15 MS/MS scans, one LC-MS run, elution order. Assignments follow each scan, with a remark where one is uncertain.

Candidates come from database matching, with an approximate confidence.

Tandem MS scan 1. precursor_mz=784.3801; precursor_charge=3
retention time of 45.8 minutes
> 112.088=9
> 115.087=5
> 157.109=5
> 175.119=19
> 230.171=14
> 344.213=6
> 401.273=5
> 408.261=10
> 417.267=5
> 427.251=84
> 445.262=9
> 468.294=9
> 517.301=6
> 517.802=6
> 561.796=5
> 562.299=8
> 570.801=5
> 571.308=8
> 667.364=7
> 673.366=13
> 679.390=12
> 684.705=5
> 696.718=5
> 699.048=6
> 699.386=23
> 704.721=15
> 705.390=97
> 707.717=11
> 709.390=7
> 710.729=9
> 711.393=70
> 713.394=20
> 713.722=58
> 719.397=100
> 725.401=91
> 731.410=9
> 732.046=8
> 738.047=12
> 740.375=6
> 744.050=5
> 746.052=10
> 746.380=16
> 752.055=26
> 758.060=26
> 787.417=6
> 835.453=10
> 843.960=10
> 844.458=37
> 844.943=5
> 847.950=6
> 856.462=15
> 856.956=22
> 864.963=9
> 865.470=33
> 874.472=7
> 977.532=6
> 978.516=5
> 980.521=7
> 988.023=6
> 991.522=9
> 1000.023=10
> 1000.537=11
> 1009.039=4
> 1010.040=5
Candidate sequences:
  [TMT6plex]-GGT[Phospho]PAGSTRGS[Phospho]PTRPNPPVR | uncertain
  [TMT6plex]-GGT[Phospho]PAGS[Phospho]TRGSPTRPNPPVR | outside chance
  [TMT6plex]-GGT[Phospho]PAGST[Phospho]RGSPTRPNPPVR | outside chance
  [TMT6plex]-GGT[Phospho]PAGSTRGSPT[Phospho]RPNPPVR | outside chance
The doubt is over which residue is modified.
Measured neutral mass: 2350.118 Da
What each peak is (best match): 112.088 immonium R-17; 157.109 y1-18; 175.119 y1; 230.171 tag ion; 344.213 b2; 427.251 b3-98; 468.294 y4; 517.301 y9(2+); 517.802 y9(2+) M+1; 679.390 y6; 864.963 y17-98(2+)

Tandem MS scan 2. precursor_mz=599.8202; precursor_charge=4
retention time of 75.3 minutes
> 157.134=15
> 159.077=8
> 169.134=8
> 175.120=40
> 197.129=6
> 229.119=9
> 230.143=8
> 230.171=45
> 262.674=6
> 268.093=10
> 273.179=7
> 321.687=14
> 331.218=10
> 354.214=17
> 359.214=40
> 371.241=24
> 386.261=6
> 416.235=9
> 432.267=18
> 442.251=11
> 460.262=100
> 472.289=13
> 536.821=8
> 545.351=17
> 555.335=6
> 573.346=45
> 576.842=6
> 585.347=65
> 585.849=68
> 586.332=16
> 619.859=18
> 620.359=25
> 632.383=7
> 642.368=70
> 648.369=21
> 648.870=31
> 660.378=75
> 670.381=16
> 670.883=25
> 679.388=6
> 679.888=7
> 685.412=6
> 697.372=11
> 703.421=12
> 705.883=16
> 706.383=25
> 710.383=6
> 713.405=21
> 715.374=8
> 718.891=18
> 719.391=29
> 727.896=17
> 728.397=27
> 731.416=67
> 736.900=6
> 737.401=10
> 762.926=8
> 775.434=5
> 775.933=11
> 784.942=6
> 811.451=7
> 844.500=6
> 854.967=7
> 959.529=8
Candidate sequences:
  [TMT6plex]-ETISAIDTS[Phospho]PK[TMT6plex]ENTPVR | secure
Species: Mus musculus; Measured neutral mass: 2395.252 Da
What each peak is: 159.077 internal-SA; 169.134 internal-PV-28; 175.120 y1; 197.129 internal-PV; 229.119 internal-ID; 230.171 tag ion; 331.218 a1; 354.214 y3-17; 359.214 b1; 371.241 y3; 432.267 a2; 442.251 b2-18; 460.262 b2; 472.289 y4; 536.821 y7(2+); 545.351 a3; 555.335 b3-18; 573.346 b3; 585.347 y8(2+); 585.849 y8(2+) M+1; 586.332 y5; 619.859 y9-98(2+); 620.359 y9-98(2+) M+1; 632.383 a4; 642.368 b4-18; 660.378 b4; 670.381 y10-98(2+); 670.883 y10-98(2+) M+1; 703.421 a5; 713.405 b5-18; 715.374 y6; 727.896 y11-98(2+); 728.397 y11-98(2+) M+1; 731.416 b5; 844.500 b6; 959.529 b7

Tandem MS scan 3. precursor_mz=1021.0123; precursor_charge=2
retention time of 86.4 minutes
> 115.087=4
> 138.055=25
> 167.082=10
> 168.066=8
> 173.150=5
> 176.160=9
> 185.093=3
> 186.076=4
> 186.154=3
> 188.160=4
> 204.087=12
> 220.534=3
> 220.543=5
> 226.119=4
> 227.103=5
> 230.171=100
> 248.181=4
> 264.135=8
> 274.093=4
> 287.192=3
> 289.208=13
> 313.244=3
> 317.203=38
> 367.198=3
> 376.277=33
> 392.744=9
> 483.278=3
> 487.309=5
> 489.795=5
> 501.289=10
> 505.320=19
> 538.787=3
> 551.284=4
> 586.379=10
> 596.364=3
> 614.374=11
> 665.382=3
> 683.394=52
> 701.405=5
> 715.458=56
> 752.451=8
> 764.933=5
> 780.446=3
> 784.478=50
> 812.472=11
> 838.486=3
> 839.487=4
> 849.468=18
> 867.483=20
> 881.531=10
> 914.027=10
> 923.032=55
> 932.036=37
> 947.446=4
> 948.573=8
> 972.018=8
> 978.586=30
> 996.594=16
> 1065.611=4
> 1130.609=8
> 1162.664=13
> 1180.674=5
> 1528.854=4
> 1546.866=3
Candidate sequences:
  [TMT6plex]-SPSLS[Phospho]PSPPS[Phospho]PIEK[TMT6plex] | secure
Species: Mus musculus; Measured neutral mass: 2040.010 Da
What each peak is: 167.082 internal-PS-18; 185.093 internal-PS; 230.171 tag ion; 289.208 a1; 317.203 b1; 376.277 y1; 483.278 b3-18; 487.309 y2-18; 489.795 y7-98(2+); 501.289 b3; 505.320 y2; 538.787 y7(2+); 586.379 a4; 596.364 b4-18; 614.374 b4; 683.394 b5-98; 715.458 y4; 780.446 b6-98; 784.478 y5-98; 867.483 b7-98; 881.531 y6-98; 947.446 b7-18; 972.018 precursor-98(2+); 978.586 y7-98; 1065.611 y8-98; 1162.664 y9-98

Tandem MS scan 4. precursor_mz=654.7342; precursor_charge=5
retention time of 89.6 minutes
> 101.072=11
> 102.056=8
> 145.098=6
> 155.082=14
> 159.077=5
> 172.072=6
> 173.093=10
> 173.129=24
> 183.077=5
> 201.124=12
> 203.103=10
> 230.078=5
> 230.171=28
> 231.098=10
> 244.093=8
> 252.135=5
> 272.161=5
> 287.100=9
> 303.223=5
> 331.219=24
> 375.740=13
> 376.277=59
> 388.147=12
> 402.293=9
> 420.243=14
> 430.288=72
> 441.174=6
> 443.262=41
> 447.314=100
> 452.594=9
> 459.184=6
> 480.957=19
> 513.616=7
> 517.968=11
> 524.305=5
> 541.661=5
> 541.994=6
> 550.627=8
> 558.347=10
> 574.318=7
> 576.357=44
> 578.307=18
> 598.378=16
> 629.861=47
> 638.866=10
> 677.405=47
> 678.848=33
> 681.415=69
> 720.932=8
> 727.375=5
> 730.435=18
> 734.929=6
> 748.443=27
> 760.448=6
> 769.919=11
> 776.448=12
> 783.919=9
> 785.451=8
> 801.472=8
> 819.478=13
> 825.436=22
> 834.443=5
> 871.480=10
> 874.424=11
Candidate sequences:
  [TMT6plex]-TVPAT[Phospho]PPRTGS[Phospho]PLTVATGNDQAATEAK[TMT6plex] | probable
  [TMT6plex]-TVPAT[Phospho]PPRT[Phospho]GSPLTVATGNDQAATEAK[TMT6plex] | outside chance
The doubt is over which residue is modified.
Species: Mus musculus; Measured neutral mass: 3268.635 Da
What each peak is (best match): 101.072 immonium Q; 102.056 immonium E; 145.098 internal-AT-28; 155.082 internal-AT-18; 159.077 internal-TG; 172.072 internal-GN; 173.093 internal-AT; 173.129 internal-TV-28; 201.124 internal-TV; 203.103 internal-TE-28; 230.078 internal-ND; 230.171 tag ion; 231.098 internal-TE; 244.093 internal-DQ; 272.161 internal-TVA; 287.100 internal-GND; 303.223 a1; 331.219 b1; 376.277 y1; 388.147 internal-TGND; 402.293 a2; 430.288 b2; 447.314 y2; 558.347 y3-18; 576.357 y3; 598.378 b4; 677.405 y4; 678.848 b11-98(2+); 681.415 b5-98; 727.375 b12-98(2+); 730.435 y5-18; 748.443 y5; 783.919 b13-98(2+); 801.472 y6-18; 819.478 y6; 834.443 b14-98(2+); 874.424 b14-18(2+)

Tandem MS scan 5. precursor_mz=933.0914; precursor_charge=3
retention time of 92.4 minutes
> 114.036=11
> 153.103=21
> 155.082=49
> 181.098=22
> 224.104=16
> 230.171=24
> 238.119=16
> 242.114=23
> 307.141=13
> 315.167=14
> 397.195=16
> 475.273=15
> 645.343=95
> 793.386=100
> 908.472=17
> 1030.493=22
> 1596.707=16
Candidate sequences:
  [TMT6plex]-SGTST[Phospho]PTTPGSTAITPGT[Phospho]PPSYSSR | outside chance
  [TMT6plex]-SGTS[Phospho]TPTTPGSTAITPGT[Phospho]PPSYSSR | outside chance
  [TMT6plex]-SGTSTPTT[Phospho]PGSTAITPGT[Phospho]PPSYSSR | outside chance
The doubt is over which residue is modified.
Measured neutral mass: 2796.252 Da
What each peak is (best match): 155.082 internal-PG; 224.104 internal-PGS-18; 230.171 tag ion; 242.114 internal-PGS; 397.195 y7(2+); 475.273 b3; 645.343 b5-98; 793.386 y7; 1030.493 y10-98

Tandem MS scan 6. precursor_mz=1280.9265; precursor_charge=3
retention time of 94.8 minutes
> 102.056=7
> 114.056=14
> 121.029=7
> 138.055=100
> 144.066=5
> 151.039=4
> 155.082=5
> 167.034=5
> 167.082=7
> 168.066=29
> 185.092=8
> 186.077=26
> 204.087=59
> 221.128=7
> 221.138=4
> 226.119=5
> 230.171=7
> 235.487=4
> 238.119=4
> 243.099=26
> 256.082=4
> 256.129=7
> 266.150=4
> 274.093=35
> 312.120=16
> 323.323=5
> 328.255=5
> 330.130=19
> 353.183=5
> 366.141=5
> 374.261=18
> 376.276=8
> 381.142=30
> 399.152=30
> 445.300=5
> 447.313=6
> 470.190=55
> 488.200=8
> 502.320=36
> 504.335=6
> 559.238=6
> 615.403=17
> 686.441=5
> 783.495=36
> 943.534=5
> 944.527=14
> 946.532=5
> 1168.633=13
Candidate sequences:
  [Acetyl]-AESSAATQS[Phospho]PSVSSSSSGAEPSALGGGGGSPGAC[Carbamidomethyl]PALGAK[TMT6plex] | outside chance
  [Acetyl]-AESSAATQSPSVSSSSSGAEPSALGGGGGS[Phospho]PGAC[Carbamidomethyl]PALGAK[TMT6plex] | outside chance
The doubt is over which residue is modified.
Measured neutral mass: 3839.758 Da
What each peak is (best match): 102.056 immonium E; 114.056 b1; 226.119 internal-PGA; 230.171 tag ion; 238.119 internal-PSA-18; 243.099 b2; 256.129 internal-PSA; 312.120 b3-18; 330.130 b3; 376.276 y1; 399.152 b4-18; 447.313 y2; 470.190 b5-18; 488.200 b5; 504.335 y3; 559.238 b6

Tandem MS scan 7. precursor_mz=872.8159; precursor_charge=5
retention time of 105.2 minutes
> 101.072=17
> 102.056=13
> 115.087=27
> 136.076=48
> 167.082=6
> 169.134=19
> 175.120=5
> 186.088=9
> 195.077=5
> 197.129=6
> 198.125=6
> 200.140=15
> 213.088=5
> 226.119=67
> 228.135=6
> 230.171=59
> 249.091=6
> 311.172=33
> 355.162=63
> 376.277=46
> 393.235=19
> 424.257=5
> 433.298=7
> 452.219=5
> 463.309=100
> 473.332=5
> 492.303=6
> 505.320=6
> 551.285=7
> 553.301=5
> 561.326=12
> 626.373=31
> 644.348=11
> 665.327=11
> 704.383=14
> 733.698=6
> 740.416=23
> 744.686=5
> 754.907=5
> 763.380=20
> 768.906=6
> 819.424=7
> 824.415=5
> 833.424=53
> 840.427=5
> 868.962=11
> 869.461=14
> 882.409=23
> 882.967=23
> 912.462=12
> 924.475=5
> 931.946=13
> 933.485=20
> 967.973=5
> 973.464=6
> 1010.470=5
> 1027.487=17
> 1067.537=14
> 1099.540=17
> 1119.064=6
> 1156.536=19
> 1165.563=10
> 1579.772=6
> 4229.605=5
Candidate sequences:
  [TMT6plex]-YVS[Phospho]SDGTEK[TMT6plex]EEVTM[Oxidation]QGMPQEPVNIEDGDNYSK[TMT6plex] | favoured
  [TMT6plex]-YVSS[Phospho]DGTEK[TMT6plex]EEVTM[Oxidation]QGMPQEPVNIEDGDNYSK[TMT6plex] | outside chance
  [TMT6plex]-YVS[Phospho]SDGTEK[TMT6plex]EEVTMQGM[Oxidation]PQEPVNIEDGDNYSK[TMT6plex] | outside chance
The doubt is over which residue is modified.
Species: Mus musculus; Measured neutral mass: 4359.043 Da
What each peak is (best match): 101.072 immonium Q; 102.056 immonium E; 136.076 immonium Y; 169.134 internal-PV-28; 186.088 internal-QG; 197.129 internal-PV; 198.125 internal-PQ-28; 200.140 internal-NI-28; 226.119 internal-PQ; 228.135 internal-NI; 230.171 tag ion; 249.091 internal-TM[Oxidation]; 311.172 internal-PVN; 355.162 internal-PQE; 376.277 y1; 393.235 b1; 424.257 internal-PVNI; 463.309 y2; 492.303 b2; 551.285 internal-PQEPV; 553.301 internal-PVNIE; 561.326 b3-98; 626.373 y3; 665.327 internal-PQEPVN; 704.383 b9-98(2+); 740.416 y4; 763.380 b5-98; 768.906 b10-98(2+); 833.424 b11-98(2+); 882.409 b11(2+); 882.967 b12-98(2+); 912.462 y6; 931.946 b12(2+); 933.485 b13-98(2+); 973.464 b13-18(2+); 1010.470 y7-17; 1027.487 y7; 1099.540 b16-98(2+); 1156.536 y8; 1579.772 y12

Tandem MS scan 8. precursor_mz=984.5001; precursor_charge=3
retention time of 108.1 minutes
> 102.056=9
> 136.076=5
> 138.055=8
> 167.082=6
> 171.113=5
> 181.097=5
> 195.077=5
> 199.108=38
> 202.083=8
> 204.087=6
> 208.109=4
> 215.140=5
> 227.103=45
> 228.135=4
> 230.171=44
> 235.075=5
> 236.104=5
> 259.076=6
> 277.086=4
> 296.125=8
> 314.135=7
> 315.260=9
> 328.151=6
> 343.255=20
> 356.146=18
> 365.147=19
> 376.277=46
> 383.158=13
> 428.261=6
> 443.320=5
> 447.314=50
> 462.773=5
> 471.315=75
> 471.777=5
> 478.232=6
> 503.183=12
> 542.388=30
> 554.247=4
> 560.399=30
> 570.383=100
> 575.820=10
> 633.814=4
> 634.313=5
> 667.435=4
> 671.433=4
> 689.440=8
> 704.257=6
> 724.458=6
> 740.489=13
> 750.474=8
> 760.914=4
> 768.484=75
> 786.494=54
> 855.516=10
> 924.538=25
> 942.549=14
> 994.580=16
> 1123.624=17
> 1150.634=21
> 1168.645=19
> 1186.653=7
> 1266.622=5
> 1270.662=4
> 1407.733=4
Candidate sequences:
  [TMT6plex]-LQVPTPEEM[Oxidation]SNLTPESS[Phospho]PELAK[TMT6plex] | secure
Species: Mus musculus; Measured neutral mass: 2950.478 Da
What each peak is: 102.056 immonium E; 171.113 internal-PT-28; 181.097 internal-PT-18; 199.108 internal-PT; 202.083 internal-SN; 215.140 internal-LT; 227.103 internal-PE; 228.135 internal-QV; 230.171 tag ion; 235.075 internal-M[Oxidation]S; 259.076 internal-EM[Oxidation]-18; 277.086 internal-EM[Oxidation]; 296.125 internal-PES-18; 314.135 internal-PES; 315.260 a1; 328.151 internal-TPE; 343.255 b1; 356.146 internal-PEE; 376.277 y1; 428.261 y6-98(2+); 443.320 a2; 447.314 y2; 471.315 b2; 471.777 y7-98(2+); 503.183 internal-PEEM[Oxidation]; 542.388 a3; 554.247 internal-PTPEE; 560.399 y3; 570.383 b3; 633.814 y9(2+); 634.313 y9(2+) M+1; 667.435 b4; 671.433 y4-18; 689.440 y4; 704.257 internal-PEEM[Oxidation]SN; 740.489 a5; 750.474 b5-18; 768.484 b5; 786.494 y5; 855.516 y6-98; 942.549 y7-98; 994.580 b7; 1123.624 b8; 1168.645 y9-98; 1266.622 y9; 1270.662 b9; 1407.733 b11-64

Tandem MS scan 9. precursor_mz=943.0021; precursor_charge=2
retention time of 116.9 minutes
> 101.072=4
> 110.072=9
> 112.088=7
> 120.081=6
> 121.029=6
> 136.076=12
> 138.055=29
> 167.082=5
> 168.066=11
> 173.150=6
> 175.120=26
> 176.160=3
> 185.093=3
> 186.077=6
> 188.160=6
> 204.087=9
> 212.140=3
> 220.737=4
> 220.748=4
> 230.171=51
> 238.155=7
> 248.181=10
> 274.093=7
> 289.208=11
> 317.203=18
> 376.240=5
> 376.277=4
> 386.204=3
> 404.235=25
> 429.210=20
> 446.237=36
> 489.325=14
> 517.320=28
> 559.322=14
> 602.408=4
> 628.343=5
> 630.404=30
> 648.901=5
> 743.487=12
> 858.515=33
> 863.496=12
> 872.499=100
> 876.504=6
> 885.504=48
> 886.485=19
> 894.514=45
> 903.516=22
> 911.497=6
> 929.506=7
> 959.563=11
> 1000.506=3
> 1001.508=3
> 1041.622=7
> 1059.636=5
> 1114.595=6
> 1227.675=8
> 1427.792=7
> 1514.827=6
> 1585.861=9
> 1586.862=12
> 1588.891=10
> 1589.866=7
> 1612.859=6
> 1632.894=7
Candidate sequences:
  [TMT6plex]-SSLLLDTVTS[Phospho]IPSSR | probable
  [TMT6plex]-SSLLLDTVT[Phospho]SIPSSR | outside chance
The doubt is over which residue is modified.
Species: Mus musculus; Measured neutral mass: 1883.990 Da
What each peak is (best match): 112.088 immonium R-17; 175.120 y1; 230.171 tag ion; 289.208 a1; 317.203 b1; 376.240 a2; 404.235 b2; 429.210 y4-17; 446.237 y4; 489.325 a3; 517.320 b3; 559.322 y5; 602.408 a4; 628.343 y6-98; 630.404 b4; 743.487 b5; 858.515 b6; 929.506 y9-98; 959.563 b7

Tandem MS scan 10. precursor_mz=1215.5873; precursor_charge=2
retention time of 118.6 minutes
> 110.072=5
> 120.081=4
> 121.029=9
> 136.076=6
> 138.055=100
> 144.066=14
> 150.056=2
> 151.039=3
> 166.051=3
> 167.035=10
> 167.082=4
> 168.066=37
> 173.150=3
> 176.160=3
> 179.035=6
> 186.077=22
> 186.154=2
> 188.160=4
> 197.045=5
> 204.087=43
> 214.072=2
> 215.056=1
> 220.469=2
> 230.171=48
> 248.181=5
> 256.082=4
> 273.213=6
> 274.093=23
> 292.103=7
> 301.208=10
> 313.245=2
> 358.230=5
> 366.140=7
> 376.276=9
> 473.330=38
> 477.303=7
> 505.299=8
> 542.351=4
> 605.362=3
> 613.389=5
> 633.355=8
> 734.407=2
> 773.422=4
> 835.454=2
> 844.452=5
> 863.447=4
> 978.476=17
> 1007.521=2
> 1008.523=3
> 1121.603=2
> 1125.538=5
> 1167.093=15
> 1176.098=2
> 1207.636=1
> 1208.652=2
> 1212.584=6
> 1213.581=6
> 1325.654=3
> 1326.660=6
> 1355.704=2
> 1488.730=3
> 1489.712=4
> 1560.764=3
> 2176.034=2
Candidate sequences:
  [TMT6plex]-AGFQTEDFSLYAC[Carbamidomethyl]AS[Phospho]PK[TMT6plex] | secure
Species: Mus musculus; Measured neutral mass: 2429.160 Da
What each peak is: 120.081 immonium F; 136.076 immonium Y; 230.171 tag ion; 273.213 a1; 301.208 b1; 358.230 b2; 376.276 y1; 473.330 y2; 477.303 a3; 505.299 b3; 542.351 y3-98; 605.362 a4; 613.389 y4-98; 633.355 b4; 734.407 b5; 773.422 y5-98; 835.454 a6; 844.452 y6-98; 863.447 b6; 978.476 b7; 1007.521 y7-98; 1125.538 b8; 1207.636 y9-98; 1212.584 b9; 1213.581 b9 M+1; 1325.654 b10; 1488.730 b11

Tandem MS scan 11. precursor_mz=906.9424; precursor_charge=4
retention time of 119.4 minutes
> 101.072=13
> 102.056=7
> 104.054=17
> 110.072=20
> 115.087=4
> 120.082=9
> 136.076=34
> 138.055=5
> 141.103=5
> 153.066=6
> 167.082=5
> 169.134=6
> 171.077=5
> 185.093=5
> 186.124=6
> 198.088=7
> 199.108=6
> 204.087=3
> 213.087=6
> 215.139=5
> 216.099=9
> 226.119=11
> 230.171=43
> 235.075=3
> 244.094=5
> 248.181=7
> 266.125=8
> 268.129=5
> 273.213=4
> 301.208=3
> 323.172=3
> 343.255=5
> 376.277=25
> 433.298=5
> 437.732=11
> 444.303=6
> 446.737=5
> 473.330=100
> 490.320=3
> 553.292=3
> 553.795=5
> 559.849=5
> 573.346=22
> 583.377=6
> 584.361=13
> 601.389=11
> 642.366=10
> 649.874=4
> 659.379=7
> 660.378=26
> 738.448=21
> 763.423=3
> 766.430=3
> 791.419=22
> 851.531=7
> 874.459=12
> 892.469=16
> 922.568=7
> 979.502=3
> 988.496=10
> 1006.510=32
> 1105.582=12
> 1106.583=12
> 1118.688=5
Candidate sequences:
  [TMT6plex]-LTESMTNVLEGDSM[Oxidation]DQDVES[Phospho]PVAIHQPK[TMT6plex] | favoured
  [TMT6plex]-LTESMTNVLEGDS[Phospho]M[Oxidation]DQDVESPVAIHQPK[TMT6plex] | outside chance
The doubt is over which residue is modified.
Species: Mus musculus; Measured neutral mass: 3623.740 Da
What each peak is (best match): 101.072 immonium Q; 102.056 immonium E; 104.054 immonium M; 110.072 immonium H; 198.088 internal-TN-18; 216.099 internal-TN; 226.119 internal-QP; 230.171 tag ion; 235.075 internal-SM[Oxidation]; 244.094 internal-DQ; 266.125 internal-HQ; 343.255 b1; 376.277 y1; 444.303 b2; 473.330 y2; 559.849 y8(2+); 573.346 b3; 583.377 y3-18; 584.361 y3-17; 601.389 y3; 642.366 b4-18; 660.378 b4; 738.448 y4; 763.423 a5; 791.419 b5; 851.531 y5; 874.459 b6-18; 892.469 b6; 922.568 y6; 988.496 b7-18; 1006.510 b7; 1105.582 b8; 1106.583 b8 M+1; 1118.688 y8

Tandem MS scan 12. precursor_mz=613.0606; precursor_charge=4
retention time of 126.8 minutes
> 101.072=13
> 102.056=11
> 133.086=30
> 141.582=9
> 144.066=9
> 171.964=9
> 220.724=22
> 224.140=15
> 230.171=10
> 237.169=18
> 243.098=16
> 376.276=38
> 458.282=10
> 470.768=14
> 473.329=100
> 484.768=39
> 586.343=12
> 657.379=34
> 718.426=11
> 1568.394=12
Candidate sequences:
  [TMT6plex]-VEQALS[Phospho]EVASS[Phospho]LQSSAPK[TMT6plex] | uncertain
  [TMT6plex]-VEQALS[Phospho]EVAS[Phospho]SLQSSAPK[TMT6plex] | uncertain
  [TMT6plex]-VEQALS[Phospho]EVASSLQS[Phospho]SAPK[TMT6plex] | outside chance
The doubt is over which residue is modified.
Species: Mus musculus; Measured neutral mass: 2448.213 Da
What each peak is (best match): 101.072 immonium Q; 102.056 immonium E; 230.171 tag ion; 237.169 y2(2+); 376.276 y1; 458.282 b2; 473.329 y2; 586.343 b3; 657.379 b4; 718.426 y5

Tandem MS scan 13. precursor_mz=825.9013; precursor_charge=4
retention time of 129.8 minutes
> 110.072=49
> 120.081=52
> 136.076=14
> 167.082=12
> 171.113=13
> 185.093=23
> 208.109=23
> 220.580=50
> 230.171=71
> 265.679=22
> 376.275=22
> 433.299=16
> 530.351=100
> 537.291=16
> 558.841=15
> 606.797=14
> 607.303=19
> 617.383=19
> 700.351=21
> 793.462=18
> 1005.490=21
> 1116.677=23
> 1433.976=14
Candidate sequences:
  [TMT6plex]-GYSYFTGSS[Phospho]PPLSPSTPSESPTFSPGK[TMT6plex] | uncertain
  [TMT6plex]-GYSYFTGSSPPLSPSTPSES[Phospho]PTFSPGK[TMT6plex] | outside chance
  [TMT6plex]-GYSYFTGSSPPLS[Phospho]PSTPSESPTFSPGK[TMT6plex] | outside chance
  [TMT6plex]-GYSYFTGS[Phospho]SPPLSPSTPSESPTFSPGK[TMT6plex] | outside chance
The doubt is over which residue is modified.
Measured neutral mass: 3299.576 Da
What each peak is (best match): 120.081 immonium F; 136.076 immonium Y; 167.082 internal-SP-18; 185.093 internal-SP; 230.171 tag ion; 265.679 y3(2+); 376.275 y1; 433.299 y2; 530.351 y3; 537.291 b3; 617.383 y4; 700.351 b4; 1005.490 b7

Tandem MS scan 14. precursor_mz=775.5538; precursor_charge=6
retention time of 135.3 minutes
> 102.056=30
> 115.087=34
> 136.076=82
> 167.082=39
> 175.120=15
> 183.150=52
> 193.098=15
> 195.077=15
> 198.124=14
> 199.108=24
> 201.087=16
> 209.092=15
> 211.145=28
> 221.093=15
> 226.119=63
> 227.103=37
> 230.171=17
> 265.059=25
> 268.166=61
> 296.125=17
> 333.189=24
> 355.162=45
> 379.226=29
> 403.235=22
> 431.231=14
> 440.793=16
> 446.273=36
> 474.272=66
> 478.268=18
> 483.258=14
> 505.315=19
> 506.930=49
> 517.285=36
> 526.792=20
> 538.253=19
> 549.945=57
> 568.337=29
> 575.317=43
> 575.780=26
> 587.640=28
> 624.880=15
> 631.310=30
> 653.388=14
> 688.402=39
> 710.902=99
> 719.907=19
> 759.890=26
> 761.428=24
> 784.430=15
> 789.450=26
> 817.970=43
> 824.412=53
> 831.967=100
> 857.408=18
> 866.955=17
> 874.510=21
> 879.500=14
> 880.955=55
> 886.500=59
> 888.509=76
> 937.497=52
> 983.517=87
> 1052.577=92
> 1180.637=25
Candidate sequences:
  [TMT6plex]-GVHK[TMT6plex]EGS[Phospho]LGDELLPLGYAEPEPQEGASAGAPS[Phospho]PTLELASR | probable
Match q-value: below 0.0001; Species: Mus musculus; Measured neutral mass: 4647.279 Da
What each peak is: 102.056 immonium E; 136.076 immonium Y; 175.120 y1; 183.150 internal-LP-28; 193.098 internal-GY-28; 198.124 internal-PQ-28; 199.108 internal-PT; 201.087 internal-AE; 209.092 internal-EP-18; 211.145 internal-LP; 221.093 internal-GY; 226.119 internal-PQ; 227.103 internal-EP; 230.171 tag ion; 265.059 internal-PS[Phospho]; 268.166 internal-PLG; 333.189 y3; 355.162 internal-EPQ; 431.231 internal-PLGY; 440.793 b4(2+); 446.273 y4; 478.268 y9-98(2+); 505.315 b5(2+); 506.930 b10(3+); 526.792 y10-98(2+); 549.945 b11(3+); 568.337 b7-98(2+); 575.317 y5; 575.780 y10(2+); 587.640 b12(3+); 624.880 b8-98(2+); 631.310 internal-PLGYAE; 653.388 b9-98(2+); 688.402 y6; 710.902 b10-98(2+); 759.890 b10(2+); 789.450 y7; 824.412 b11(2+); 831.967 b12-98(2+); 880.955 b12(2+); 886.500 y8; 888.509 b13-98(2+); 937.497 b13(2+); 1052.577 y10-98; 1180.637 y12-98

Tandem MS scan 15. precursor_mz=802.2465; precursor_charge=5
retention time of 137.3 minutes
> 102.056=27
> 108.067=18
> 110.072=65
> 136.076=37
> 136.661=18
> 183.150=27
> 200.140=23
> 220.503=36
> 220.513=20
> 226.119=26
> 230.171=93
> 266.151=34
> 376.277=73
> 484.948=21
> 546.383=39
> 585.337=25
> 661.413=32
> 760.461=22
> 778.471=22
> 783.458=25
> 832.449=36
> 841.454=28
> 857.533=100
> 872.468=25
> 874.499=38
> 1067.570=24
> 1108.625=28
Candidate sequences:
  [TMT6plex]-NSS[Phospho]AITSPK[TMT6plex]GSLPPAALEPQTTVIHNPVDGIK[TMT6plex] | outside chance
  [TMT6plex]-NSSAITS[Phospho]PK[TMT6plex]GSLPPAALEPQTTVIHNPVDGIK[TMT6plex] | outside chance
  [TMT6plex]-NSSAIT[Phospho]SPK[TMT6plex]GSLPPAALEPQTTVIHNPVDGIK[TMT6plex] | outside chance
  [TMT6plex]-NS[Phospho]SAITSPK[TMT6plex]GSLPPAALEPQTTVIHNPVDGIK[TMT6plex] | outside chance
The doubt is over which residue is modified.
Species: Mus musculus; Measured neutral mass: 4006.196 Da
What each peak is (best match): 102.056 immonium E; 110.072 immonium H; 226.119 internal-PQ; 230.171 tag ion; 266.151 internal-PPA; 376.277 y1; 546.383 y3; 661.413 y4; 832.449 b12-18(2+); 841.454 b12(2+); 857.533 y6; 872.468 b7-98; 874.499 y14(2+); 1108.625 y8

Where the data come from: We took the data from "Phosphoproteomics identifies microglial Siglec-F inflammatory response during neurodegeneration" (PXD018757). Taxonomy: Mus musculus. Conditions of this sample: method: TMT labelled, phosphopeptide enrichment, LC-MS/MS. enzyme=trypsin. Dissociation method: HCD.